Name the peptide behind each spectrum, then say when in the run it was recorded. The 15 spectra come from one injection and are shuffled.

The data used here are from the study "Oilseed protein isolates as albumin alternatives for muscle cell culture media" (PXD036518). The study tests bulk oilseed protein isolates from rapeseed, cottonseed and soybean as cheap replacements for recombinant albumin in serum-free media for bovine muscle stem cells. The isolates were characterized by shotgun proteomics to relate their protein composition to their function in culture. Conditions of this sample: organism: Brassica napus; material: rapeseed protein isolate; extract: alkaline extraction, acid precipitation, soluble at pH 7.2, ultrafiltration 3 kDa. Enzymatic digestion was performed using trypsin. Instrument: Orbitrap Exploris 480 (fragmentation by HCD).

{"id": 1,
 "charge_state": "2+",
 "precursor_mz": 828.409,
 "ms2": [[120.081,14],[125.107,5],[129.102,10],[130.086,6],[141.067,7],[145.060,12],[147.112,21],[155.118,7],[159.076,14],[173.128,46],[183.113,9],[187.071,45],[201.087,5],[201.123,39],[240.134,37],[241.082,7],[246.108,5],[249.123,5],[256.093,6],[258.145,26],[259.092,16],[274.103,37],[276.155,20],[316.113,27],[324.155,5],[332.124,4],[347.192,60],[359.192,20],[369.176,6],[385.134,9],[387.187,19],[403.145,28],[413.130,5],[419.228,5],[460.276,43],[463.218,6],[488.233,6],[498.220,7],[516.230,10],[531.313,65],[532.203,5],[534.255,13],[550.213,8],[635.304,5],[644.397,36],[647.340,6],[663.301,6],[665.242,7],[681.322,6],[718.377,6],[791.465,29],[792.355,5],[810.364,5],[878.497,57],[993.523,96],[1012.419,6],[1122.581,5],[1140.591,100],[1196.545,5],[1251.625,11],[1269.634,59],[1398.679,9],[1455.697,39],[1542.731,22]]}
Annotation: 147.11: y1 +K, 276.16: y2 +E, 347.19: y3 +A, 460.28: y4 +L, 531.31: y5 +A, 644.40: y6 +I, 791.47: y7 +F, 878.50: y8 +S, 993.52: y9 +D, 1140.59: y10 +F, 1269.63: y11 +E, 1398.68: y12 +E, 1455.70: y13 +G, 1542.73: y14 +S, 201.12: b2 +LS, 258.15: b3 +G, 387.19: b4 +E, 516.23: b5 +E, 663.30: b6 +F, 1012.42: b9 +DSF, 1196.55: b11 +IA, 129.10: y1-H2O, 130.09: y1-NH3, 1122.58: y10-H2O, 1251.63: y11-H2O, 183.11: b2-H2O, 240.13: b3-H2O, 369.18: b4-H2O, 498.22: b5-H2O, 173.13: a2, 359.19: a4, 488.23: a5, 635.30: a6, 145.06: int(SG), 159.08: int(GE-CO), 187.07: int(GE), 201.09: int(AE), 241.08: int(EE-H2O), 256.09: int(SGE-H2O), 259.09: int(EE), 274.10: int(SGE), 316.11: int(GEE), 403.15: int(SGEE), 419.23: int(SFIA), 463.22: int(DSFI), 120.08: imm F
Candidate peptides:
1) LSGEEFDSFIALAEK (near certain, 99%)
Eluted at 62.2 min

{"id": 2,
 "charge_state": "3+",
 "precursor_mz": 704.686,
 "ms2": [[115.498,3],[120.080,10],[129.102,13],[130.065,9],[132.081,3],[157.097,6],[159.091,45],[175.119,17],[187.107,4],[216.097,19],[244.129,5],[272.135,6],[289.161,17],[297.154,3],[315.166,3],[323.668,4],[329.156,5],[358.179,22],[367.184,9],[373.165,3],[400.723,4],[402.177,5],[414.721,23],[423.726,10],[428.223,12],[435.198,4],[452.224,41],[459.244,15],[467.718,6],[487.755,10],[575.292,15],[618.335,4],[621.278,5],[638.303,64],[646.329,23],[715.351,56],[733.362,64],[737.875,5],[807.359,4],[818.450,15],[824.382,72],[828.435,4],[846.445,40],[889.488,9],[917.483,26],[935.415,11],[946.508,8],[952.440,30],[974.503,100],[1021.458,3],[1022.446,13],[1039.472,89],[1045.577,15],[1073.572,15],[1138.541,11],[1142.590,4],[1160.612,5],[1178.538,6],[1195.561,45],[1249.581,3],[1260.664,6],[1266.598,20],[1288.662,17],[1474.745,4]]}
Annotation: 175.12: y1 +R, 289.16: y2 +N, 452.22: y3 +Y, 638.30: y4 +W, 824.38: y5 +W, 952.44: y6 +Q, 1039.47: y7 +S, 1138.54: y8 +V, 1195.56: y9 +G, 1266.60: y10 +A, 329.16: b3 +RGD, 428.22: b4 +V, 575.29: b5 +F, 646.33: b6 +A, 323.67: b6^2+, 733.36: b7 +S, 367.18: b7^2+, 846.45: b8 +L, 423.73: b8^2+, 917.48: b9 +A, 459.24: b9^2+, 974.50: b10 +G, 487.76: b10^2+, 1073.57: b11 +V, 1160.61: b12 +S, 1288.66: b13 +Q, 1474.75: b14 +W, 737.88: b14^2+, 272.14: y2-NH3, 435.20: y3-NH3, 621.28: y4-NH3, 807.36: y5-NH3, 935.42: y6-NH3, 1021.46: y7-H2O, 1022.45: y7-NH3, 1178.54: y9-NH3, 1249.58: y10-NH3, 715.35: b7-H2O, 358.18: b7-H2O^2+, 828.44: b8-H2O, 414.72: b8-H2O^2+, 1142.59: b12-H2O, 618.34: a6, 818.45: a8, 889.49: a9, 946.51: a10, 1045.58: a11, 1260.66: a13, 129.10: int(GV-CO), 157.10: int(GV), 187.11: int(VS), 216.10: int(SQ), 244.13: int(GVS), 297.15: int(VSQ-H2O), 315.17: int(VSQ), 373.17: int(WW), 402.18: int(SQW), 120.08: imm F, 159.09: imm W
Candidate peptides:
1) RGDVFASLAGVSQWWYNR (near certain, 99%)
Eluted at 61.4 min

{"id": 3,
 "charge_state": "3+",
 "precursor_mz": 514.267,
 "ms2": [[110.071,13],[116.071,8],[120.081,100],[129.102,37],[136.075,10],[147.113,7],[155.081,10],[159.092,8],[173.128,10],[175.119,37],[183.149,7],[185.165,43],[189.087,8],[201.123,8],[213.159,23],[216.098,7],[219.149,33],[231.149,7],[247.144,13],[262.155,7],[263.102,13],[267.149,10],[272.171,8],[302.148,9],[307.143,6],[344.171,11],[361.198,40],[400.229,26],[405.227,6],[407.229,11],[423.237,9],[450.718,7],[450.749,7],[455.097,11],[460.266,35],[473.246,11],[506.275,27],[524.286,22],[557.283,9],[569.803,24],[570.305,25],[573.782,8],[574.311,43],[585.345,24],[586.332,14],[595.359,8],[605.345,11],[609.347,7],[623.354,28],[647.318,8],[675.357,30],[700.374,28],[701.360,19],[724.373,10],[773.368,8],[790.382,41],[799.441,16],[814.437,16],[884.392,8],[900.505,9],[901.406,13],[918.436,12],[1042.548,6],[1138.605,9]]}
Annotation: 175.12: y1 +R, 361.20: y2 +W, 460.27: y3 +V, 574.31: y4 +N, 675.36: y5 +T, 790.38: y6 +D, 918.44: y7 +Q, 423.24: b3 +KFF, 524.29: b4 +T, 623.35: b5 +V, 344.17: y2-NH3, 557.28: y4-NH3, 450.72: y7-H2O^2+, 405.23: b3-H2O, 506.28: b4-H2O, 605.35: b5-H2O, 595.36: a5, 173.13: int(TV-CO), 201.12: int(TV), 216.10: int(TN), 120.08: imm F, 159.09: imm W
Candidate peptides:
1) KFFTVQDTNVWR (near certain, 99%)
Further peaks fit a co-eluting peptide: VFFDMTVDGKPAGR, charge 3, m/z 513.92; its peaks: 247.14: b2, 400.23: y4, 585.35: y6, 700.37: y7, 799.44: y8
Eluted at 46.6 min

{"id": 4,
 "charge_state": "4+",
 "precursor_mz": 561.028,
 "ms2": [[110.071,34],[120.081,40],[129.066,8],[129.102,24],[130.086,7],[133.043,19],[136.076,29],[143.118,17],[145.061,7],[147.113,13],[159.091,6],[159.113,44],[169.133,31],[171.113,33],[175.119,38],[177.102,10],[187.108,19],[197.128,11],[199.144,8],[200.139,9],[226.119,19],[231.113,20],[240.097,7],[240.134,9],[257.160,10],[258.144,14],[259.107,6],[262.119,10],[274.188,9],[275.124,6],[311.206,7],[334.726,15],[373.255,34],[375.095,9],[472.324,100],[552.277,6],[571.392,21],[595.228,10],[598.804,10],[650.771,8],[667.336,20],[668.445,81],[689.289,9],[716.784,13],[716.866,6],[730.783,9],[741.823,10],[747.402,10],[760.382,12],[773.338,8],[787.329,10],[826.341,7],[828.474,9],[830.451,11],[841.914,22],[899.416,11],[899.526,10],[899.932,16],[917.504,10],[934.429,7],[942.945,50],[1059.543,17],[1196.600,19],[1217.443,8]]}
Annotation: 175.12: y1 +R, 274.19: y2 +V, 373.26: y3 +V, 472.32: y4 +V, 571.39: y5 +V, 668.45: y6 +P, 334.73: y6^2+, 828.47: y7 +C[Carbamidomethyl], 1059.54: y9 +C[Carbamidomethyl]A, 1196.60: y10 +H, 598.80: y10^2+, 667.34: y11^2+ +H, 716.87: y12^2+ +V, 760.38: y13^2+ +S, 841.91: y14^2+ +Y, 942.95: y16^2+ +SD, 171.11: b2 +LG, 258.14: b3 +S, 787.33: b14^2+, 257.16: y2-NH3, 934.43: y16-NH3^2+, 240.13: b3-H2O, 143.12: a2, 145.06: int(GS), 159.11: int(SV-CO), 169.13: int(PV-CO), 187.11: int(SV), 197.13: int(PV), 199.14: int(VV), 275.12: int(HH), 110.07: imm H, 133.04: imm C(cam), 136.08: imm Y
Candidate peptides:
1) LGSVSDYSVHHC[Carbamidomethyl]AC[Carbamidomethyl]PVVVVR (near certain, 99%)
Eluted at 40.0 min

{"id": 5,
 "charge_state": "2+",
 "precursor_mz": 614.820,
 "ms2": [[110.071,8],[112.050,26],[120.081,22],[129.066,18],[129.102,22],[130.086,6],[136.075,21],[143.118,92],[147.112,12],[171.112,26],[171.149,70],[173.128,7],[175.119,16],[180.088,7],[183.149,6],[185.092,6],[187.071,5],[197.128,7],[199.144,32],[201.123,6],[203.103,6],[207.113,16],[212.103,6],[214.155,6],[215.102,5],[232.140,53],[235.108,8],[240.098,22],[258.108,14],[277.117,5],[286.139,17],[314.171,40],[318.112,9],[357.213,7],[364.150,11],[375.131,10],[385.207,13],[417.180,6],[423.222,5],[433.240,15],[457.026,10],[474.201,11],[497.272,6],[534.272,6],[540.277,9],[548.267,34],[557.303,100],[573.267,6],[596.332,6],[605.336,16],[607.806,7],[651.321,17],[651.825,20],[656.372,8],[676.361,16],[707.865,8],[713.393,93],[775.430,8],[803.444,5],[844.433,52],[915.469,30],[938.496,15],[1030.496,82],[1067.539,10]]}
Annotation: 175.12: y1 +R, 232.14: y2 +G, 557.30: y5 +PID, 656.37: y6 +V, 713.39: y7 +G, 844.43: y8 +M, 915.47: y9 +A, 1030.50: y10 +D, 199.14: b2 +VV, 314.17: b3 +D, 385.21: b4 +A, 573.27: b6 +MG, 540.28: y5-NH3, 171.15: a2, 357.21: a4, 187.07: int(DA), 197.13: int(VP), 215.10: int(VD), 286.14: int(VDA), 318.11: int(DAM), 375.13: int(DAMG), 417.18: int(VDAM)
Candidate peptides:
1) VVDAMGVPIDGR (near certain, 99%)
Eluted at 46.6 min

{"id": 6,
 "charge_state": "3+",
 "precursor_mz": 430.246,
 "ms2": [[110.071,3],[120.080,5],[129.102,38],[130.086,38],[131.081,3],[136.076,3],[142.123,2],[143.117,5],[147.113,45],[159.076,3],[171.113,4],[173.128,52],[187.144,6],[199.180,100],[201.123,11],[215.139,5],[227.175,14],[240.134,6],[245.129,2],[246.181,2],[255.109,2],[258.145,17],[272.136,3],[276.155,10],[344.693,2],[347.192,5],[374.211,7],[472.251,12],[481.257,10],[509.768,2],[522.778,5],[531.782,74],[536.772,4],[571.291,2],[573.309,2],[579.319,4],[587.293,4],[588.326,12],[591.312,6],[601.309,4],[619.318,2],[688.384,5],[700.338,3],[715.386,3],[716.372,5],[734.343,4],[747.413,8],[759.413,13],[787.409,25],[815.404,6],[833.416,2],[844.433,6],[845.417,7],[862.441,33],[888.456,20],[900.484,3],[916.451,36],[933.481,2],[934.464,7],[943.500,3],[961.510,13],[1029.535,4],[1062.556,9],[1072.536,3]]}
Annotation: 147.11: y1 +K, 276.16: y2 +E, 347.19: y3 +A, 591.31: y5 +PF, 747.41: y6 +R, 374.21: y6^2+, 862.44: y7 +D, 961.51: y8 +V, 481.26: y8^2+, 1062.56: y9 +T, 531.78: y9^2+, 588.33: y10^2+ +I, 227.18: b2 +LI, 129.10: y1-H2O, 130.09: y1-NH3, 258.15: y2-H2O, 844.43: y7-H2O, 845.42: y7-NH3, 943.50: y8-H2O, 472.25: y8-H2O^2+, 522.78: y9-H2O^2+, 579.32: y10-H2O^2+, 199.18: a2, 173.13: int(TV-CO), 187.14: int(IT-CO), 201.12: int(TV), 215.14: int(IT), 245.13: int(PF), 272.14: int(DR), 120.08: imm F
Candidate peptides:
1) LITVDRPFAEK (near certain, 99%)
Eluted at 40.1 min

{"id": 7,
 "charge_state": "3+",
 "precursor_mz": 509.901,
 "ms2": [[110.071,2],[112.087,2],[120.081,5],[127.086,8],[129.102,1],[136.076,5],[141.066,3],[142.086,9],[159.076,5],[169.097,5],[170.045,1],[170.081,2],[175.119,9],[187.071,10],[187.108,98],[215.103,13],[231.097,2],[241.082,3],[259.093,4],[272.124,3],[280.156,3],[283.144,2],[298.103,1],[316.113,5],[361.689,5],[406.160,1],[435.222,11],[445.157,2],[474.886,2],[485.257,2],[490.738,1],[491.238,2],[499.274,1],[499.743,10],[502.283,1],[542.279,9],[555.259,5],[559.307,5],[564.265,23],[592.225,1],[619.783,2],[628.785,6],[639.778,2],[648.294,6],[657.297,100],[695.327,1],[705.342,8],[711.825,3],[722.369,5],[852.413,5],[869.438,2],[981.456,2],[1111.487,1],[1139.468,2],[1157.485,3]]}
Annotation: 175.12: y1 +R, 502.28: y5, 559.31: y6 +G, 280.16: y6^2+, 722.37: y7 +Y, 361.69: y7^2+, 869.44: y8 +F, 435.22: y8^2+, 499.74: y9^2+ +E, 564.27: y10^2+ +E, 628.79: y11^2+ +E, 657.30: y12^2+ +G, 215.10: b2 +DV, 272.12: b3 +G, 485.26: y5-NH3, 542.28: y6-NH3, 705.34: y7-NH3, 852.41: y8-NH3, 981.46: y9-NH3, 490.74: y9-H2O^2+, 555.26: y10-H2O^2+, 619.78: y11-H2O^2+, 648.29: y12-H2O^2+, 187.11: a2, 159.08: int(GE-CO), 187.07: int(GE), 231.10: int(EE-CO), 241.08: int(EE-H2O), 259.09: int(EE), 298.10: int(GEE-H2O), 316.11: int(GEE), 406.16: int(EEF), 445.16: int(GEEE), 112.09: imm R-NH3, 120.08: imm F, 136.08: imm Y
Candidate peptides:
1) DVGEEEFYGGGGRR (near certain, 99%)
Eluted at 37.0 min

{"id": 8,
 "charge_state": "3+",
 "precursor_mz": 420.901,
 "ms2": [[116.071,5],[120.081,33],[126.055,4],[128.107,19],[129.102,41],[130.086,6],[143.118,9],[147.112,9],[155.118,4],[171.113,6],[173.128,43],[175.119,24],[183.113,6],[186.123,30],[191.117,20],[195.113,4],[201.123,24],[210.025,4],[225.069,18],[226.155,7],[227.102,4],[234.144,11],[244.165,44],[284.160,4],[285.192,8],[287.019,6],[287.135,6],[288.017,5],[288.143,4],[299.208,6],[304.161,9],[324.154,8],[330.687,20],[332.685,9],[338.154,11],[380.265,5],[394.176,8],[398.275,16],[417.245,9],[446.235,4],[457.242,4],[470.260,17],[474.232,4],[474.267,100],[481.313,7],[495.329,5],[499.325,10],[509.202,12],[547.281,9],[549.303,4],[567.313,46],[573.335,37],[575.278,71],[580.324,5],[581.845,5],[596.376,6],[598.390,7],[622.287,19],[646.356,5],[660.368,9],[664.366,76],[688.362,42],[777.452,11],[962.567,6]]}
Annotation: 175.12: y1 +R, 304.16: y2 +E, 417.25: y3 +L, 474.27: y4 +G, 573.34: y5 +V, 580.32: y10^2+, 446.24: b4, 575.28: b5 +E, 288.14: b5^2+, 688.36: b6 +I, 287.14: y2-NH3, 457.24: y4-NH3, 547.28: a5, 660.37: a6, 474.23: int(SRTE)
Candidate peptides:
1) TSRTEIVGLER (near certain, 99%)
Further peaks fit a co-eluting peptide: VTVGKLPPPEPK, charge 3, m/z 421.26; its peaks: 147.11: y1, 201.12: b2, 244.17: y2, 470.26: y4, 567.31: y5, 598.39: b6, 664.37: y6, 777.45: y7, 962.57: y9
Eluted at 34.3 min

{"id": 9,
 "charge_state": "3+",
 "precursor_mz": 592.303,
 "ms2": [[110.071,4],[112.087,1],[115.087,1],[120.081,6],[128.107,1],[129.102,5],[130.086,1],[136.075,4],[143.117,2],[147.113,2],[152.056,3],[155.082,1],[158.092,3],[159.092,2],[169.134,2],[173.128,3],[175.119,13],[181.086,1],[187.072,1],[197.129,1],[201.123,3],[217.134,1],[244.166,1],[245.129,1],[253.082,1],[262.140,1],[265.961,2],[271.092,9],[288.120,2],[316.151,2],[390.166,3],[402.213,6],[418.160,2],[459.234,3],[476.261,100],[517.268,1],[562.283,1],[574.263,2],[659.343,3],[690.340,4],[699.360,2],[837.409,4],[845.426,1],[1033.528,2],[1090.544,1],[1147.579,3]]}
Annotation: 147.11: y1 +K, 262.14: y2 +D, 562.28: y5 +GKD, 690.34: y7 +GA, 837.41: y8 +F, 1033.53: y10 +PV, 517.27: y10^2+, 1090.54: y11 +G, 1147.58: y12 +G, 659.34: y14^2+ +GL, 201.12: b2 +VT, 316.15: b3 +D, 129.10: y1-H2O, 130.09: y1-NH3, 173.13: a2, 120.08: imm F
Candidate peptides:
1) VTDAAGLGGPVFGAGKDDK (near certain, 99%)
Eluted at 42.4 min

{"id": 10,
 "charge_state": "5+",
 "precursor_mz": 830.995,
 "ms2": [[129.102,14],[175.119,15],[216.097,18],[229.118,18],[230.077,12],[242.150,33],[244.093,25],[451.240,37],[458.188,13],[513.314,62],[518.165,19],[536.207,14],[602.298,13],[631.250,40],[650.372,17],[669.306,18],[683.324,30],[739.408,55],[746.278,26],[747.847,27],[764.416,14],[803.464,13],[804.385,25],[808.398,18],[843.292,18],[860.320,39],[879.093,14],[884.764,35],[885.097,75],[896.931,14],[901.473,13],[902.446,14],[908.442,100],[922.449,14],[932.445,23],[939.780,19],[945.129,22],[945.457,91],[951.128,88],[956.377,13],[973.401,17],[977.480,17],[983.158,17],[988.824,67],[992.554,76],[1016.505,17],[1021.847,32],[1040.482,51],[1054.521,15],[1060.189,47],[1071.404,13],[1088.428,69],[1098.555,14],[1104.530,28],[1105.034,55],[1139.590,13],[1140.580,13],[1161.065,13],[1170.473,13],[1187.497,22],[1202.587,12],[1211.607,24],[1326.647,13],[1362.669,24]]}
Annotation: 175.12: y1 +R, 513.31: y4 +PQI, 650.37: y5 +H, 764.42: y6 +N, 901.47: y7 +H, 451.24: y7^2+, 1016.51: y8 +D, 1202.59: y9 +W, 683.32: y10^2+ +Y, 747.85: y11^2+ +E, 804.39: y12^2+ +I, 896.93: y14^2+ +GQ, 932.45: y15^2+ +A, 1040.48: y17^2+ +SE, 1104.53: y18^2+ +K, 1161.07: y19^2+ +I, 1211.61: y20^2+ +T, 1326.65: y22^2+ +TE, 884.76: y22^3+, 908.44: y23^3+ +A, 951.13: y24^3+ +Q, 988.82: y25^3+ +L, 1021.85: y26^3+ +V, 1060.19: y27^3+ +D, 244.09: b2 +NE, 518.17: b4 +C[Carbamidomethyl]N, 631.25: b5 +L, 746.28: b6 +D, 860.32: b7 +N, 973.40: b8 +L, 1088.43: b9 +D, 1187.50: b10 +V, 843.29: b7-NH3, 956.38: b8-NH3, 1071.40: b9-NH3, 1170.47: b10-NH3, 216.10: a2, 229.12: int(LD), 230.08: int(DN), 242.15: int(LQ), 458.19: int(DNLD), 885.10: y22^3+ isotope, 1105.03: y18^2+ isotope
Candidate peptides:
1) NEC[Carbamidomethyl]NLDNLDVLQATETIKSEAGQIEYWDHNHPQIR (near certain, 99%)
Further peaks fit a co-eluting peptide: GGFLFM[Oxidation]PGVPEPIQR, charge 2, m/z 830.93; its peaks: 669.31: b6, 739.41: y6, 922.45: b9, 992.55: y9, 1139.59: y10
Eluted at 57.8 min

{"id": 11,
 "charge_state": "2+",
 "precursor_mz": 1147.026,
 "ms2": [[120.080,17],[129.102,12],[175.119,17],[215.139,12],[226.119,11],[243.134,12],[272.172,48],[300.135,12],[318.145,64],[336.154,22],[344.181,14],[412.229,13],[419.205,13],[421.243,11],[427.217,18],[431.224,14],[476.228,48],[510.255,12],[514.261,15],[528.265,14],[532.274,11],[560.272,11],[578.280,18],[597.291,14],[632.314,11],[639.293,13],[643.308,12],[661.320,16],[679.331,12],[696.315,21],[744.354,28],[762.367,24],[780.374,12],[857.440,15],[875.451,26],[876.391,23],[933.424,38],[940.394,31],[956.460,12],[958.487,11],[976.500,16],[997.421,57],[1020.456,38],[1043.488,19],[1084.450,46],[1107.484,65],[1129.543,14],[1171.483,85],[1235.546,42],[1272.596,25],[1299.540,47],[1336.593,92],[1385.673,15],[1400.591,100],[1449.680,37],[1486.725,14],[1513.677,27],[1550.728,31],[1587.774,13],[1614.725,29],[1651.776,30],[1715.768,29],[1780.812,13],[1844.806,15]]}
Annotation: 175.12: y1 +R, 272.17: y2 +P, 419.21: y3 +M[Oxidation], 476.23: y4 +G, 639.29: y5 +Y, 696.32: y6 +G, 940.39: y8 +PM[Oxidation], 997.42: y9 +G, 1084.45: y10 +S, 1171.48: y11 +S, 1299.54: y12 +Q, 1400.59: y13 +T, 1513.68: y14 +L, 1614.73: y15 +T, 1715.77: y16 +T, 1844.81: y17 +E, 336.15: b3 +FST, 578.28: b5 +LE, 679.33: b6 +T, 780.37: b7 +T, 412.23: y4-CH4SO, 632.31: y6-CH4SO, 933.42: y9-CH4SO, 1020.46: y10-CH4SO, 1107.48: y11-CH4SO, 1235.55: y12-CH4SO, 1336.59: y13-CH4SO, 1449.68: y14-CH4SO, 1550.73: y15-CH4SO, 1651.78: y16-CH4SO, 1780.81: y17-CH4SO, 318.15: b3-H2O, 431.22: b4-H2O, 560.27: b5-H2O, 661.32: b6-H2O, 762.37: b7-H2O, 875.45: b8-H2O, 976.50: b9-H2O, 215.14: int(TL), 243.13: int(LE), 344.18: int(TLE), 120.08: imm F
Candidate peptides:
1) FSTLETTLTQSSGPM[Oxidation]GYGM[Oxidation]PR (near certain, 99%)
Eluted at 48.9 min

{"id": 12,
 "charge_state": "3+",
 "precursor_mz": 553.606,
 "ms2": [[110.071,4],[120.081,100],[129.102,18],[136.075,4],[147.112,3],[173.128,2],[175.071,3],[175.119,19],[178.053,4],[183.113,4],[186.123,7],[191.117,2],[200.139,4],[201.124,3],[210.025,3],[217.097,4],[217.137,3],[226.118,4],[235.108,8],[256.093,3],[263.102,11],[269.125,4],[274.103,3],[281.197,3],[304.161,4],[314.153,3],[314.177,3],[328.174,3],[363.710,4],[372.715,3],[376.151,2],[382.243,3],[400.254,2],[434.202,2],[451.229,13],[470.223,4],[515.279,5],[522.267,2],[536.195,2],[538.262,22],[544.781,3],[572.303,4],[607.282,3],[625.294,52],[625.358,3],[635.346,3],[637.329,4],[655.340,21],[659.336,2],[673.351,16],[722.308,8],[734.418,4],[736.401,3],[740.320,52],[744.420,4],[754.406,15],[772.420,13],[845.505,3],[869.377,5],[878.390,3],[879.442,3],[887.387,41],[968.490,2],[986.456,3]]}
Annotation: 175.12: y1 +R, 304.16: y2 +E, 451.23: y3 +F, 226.12: y3^2+, 538.26: y4 +S, 625.29: y5 +S, 740.32: y6 +D, 887.39: y7 +F, 986.46: y8 +V, 186.12: b2 +GK, 400.25: b4 +LT, 515.28: b5 +D, 572.30: b6 +G, 673.35: b7 +T, 772.42: b8 +V, 434.20: y3-NH3, 607.28: y5-H2O, 722.31: y6-H2O, 869.38: y7-H2O, 281.20: b3-H2O, 382.24: b4-H2O, 655.34: b7-H2O, 328.17: b7-H2O^2+, 754.41: b8-H2O, 744.42: a8, 173.13: int(TV-CO), 175.07: int(SS), 183.11: int(TV-H2O), 201.12: int(TV), 217.10: int(SF-H2O), 235.11: int(SF), 256.09: int(TDG-H2O), 263.10: int(FD), 274.10: int(TDG), 120.08: imm F
Candidate peptides:
1) GKLTDGTVFDSSFER (near certain, 99%)
Eluted at 45.4 min

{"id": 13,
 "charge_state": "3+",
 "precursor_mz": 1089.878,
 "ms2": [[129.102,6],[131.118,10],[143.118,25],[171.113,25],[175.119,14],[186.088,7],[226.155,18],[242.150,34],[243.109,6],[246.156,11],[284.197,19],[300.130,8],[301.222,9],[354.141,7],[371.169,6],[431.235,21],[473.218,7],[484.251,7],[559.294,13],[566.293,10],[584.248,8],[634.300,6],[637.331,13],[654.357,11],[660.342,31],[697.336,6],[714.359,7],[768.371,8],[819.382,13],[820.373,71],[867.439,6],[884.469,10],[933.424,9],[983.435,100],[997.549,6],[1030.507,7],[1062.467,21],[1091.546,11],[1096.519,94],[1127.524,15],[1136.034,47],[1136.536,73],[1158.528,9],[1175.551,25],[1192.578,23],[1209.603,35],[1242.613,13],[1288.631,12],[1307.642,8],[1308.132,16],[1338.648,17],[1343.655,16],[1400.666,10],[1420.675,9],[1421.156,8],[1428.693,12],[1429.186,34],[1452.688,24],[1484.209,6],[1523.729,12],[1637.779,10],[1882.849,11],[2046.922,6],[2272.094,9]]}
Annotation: 175.12: y1 +R, 246.16: y2 +A, 431.24: y4 +GQ, 559.29: y5 +Q, 660.34: y6 +T, 820.37: y7 +C[Carbamidomethyl], 983.44: y8 +Y, 1096.52: y9 +L, 1209.60: y10 +I, 1338.65: y11 +E, 1452.69: y12 +N, 1523.73: y13 +A, 1637.78: y14 +N, 819.38: y14^2+, 1882.85: y16 +NM, 1136.03: y19^2+ +PKY, 1192.58: y20^2+ +L, 1307.64: y22^2+ +MV, 1428.69: y25^2+ +GNA, 171.11: b2 +GI, 284.20: b3 +L, 654.36: b7, 884.47: b9 +MV, 997.55: b10 +L, 933.42: y16-NH3^2+, 1127.52: y19-NH3^2+, 1484.21: y26-NH3^2+, 566.29: b6-NH3, 637.33: b7-NH3, 768.37: b8-NH3, 867.44: b9-NH3, 143.12: a2, 186.09: int(QG), 226.16: int(PK), 242.15: int(LQ), 243.11: int(GNA), 300.13: int(QGN), 371.17: int(QGNA), 634.30: int(PKYNM), 1136.54: y19^2+ isotope, 1429.19: y25^2+ isotope
Candidate peptides:
1) GILQGNAMVLPKYNMNANEILYC[Carbamidomethyl]TQGQAR (near certain, 99%)
Eluted at 56.0 min

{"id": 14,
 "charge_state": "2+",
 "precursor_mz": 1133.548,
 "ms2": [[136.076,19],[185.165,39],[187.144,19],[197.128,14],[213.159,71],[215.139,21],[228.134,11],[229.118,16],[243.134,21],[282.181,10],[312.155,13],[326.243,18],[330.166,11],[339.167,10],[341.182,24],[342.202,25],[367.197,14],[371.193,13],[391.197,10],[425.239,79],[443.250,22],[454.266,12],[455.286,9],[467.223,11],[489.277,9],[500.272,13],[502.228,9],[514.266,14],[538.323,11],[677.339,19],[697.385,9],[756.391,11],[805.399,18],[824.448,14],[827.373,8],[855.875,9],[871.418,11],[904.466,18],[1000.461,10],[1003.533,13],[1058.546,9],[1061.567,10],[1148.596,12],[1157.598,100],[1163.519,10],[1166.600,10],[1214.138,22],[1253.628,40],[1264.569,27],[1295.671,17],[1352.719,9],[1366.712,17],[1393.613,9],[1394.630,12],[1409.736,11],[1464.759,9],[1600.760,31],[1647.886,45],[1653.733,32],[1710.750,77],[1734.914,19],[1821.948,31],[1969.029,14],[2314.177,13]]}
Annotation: 367.20: y3 +GYK, 514.27: y4 +F, 756.39: y6 +EI, 871.42: y7 +D, 1000.46: y8 +E, 1163.52: y9 +Y, 1264.57: y10 +T, 1393.61: y11 +E, 1653.73: y13 +PY, 827.37: y13^2+, 1710.75: y14 +G, 855.88: y14^2+, 229.12: b2 +LD, 342.20: b3 +I, 443.25: b4 +T, 425.24: b4-H2O, 538.32: b5-H2O, 312.16: int(DIT-H2O), 330.17: int(DIT), 136.08: imm Y
Candidate peptides:
1) LDITIGPYETYEDEIFGYK (near certain, 99%)
Eluted at 66.4 min

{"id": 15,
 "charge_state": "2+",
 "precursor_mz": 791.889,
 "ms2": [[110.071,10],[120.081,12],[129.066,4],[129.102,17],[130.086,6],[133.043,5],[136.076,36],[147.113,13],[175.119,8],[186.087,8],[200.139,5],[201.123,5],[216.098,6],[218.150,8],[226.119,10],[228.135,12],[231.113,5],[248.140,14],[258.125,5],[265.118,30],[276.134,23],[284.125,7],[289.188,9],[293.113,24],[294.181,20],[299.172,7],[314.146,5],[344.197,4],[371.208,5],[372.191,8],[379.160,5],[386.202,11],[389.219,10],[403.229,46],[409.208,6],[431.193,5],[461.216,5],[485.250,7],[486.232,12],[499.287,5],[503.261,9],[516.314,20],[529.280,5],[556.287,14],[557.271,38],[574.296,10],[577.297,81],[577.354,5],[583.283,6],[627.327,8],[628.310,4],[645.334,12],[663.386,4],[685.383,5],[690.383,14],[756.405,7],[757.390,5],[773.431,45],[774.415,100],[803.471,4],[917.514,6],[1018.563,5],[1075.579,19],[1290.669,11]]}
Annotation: 147.11: y1 +K, 294.18: y2 +F, 409.21: y3 +D, 577.30: y5 +PA, 690.38: y6 +L, 803.47: y7 +L, 917.51: y8 +N, 1018.56: y9 +T, 1075.58: y10 +G, 1290.67: y12 +SQ, 293.11: b2 +YE, 129.10: y1-H2O, 130.09: y1-NH3, 265.12: a2, 284.13: int(PAD), 386.20: int(GTNL), 431.19: int(PADF), 120.08: imm F, 136.08: imm Y
Candidate peptides:
1) YESQGTNLLPADFK (near certain, 99%)
Eluted at 49.7 min